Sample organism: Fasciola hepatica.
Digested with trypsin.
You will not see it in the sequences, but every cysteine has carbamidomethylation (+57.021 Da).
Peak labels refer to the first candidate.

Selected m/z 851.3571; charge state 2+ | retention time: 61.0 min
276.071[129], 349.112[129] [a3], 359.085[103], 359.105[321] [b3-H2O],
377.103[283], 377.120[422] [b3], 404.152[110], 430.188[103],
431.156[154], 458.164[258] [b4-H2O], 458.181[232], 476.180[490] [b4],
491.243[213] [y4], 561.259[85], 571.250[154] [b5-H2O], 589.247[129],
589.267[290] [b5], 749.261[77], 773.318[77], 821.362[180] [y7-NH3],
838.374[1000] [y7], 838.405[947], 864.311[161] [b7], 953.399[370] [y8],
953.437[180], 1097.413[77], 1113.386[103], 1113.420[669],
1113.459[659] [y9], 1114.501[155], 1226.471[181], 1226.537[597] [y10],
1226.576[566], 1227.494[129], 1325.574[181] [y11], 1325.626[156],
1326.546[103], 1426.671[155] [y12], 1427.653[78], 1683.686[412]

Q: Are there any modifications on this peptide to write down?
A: No, there is none to report.

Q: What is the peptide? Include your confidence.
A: CDTVICDPSYAMNR
Confidence: confident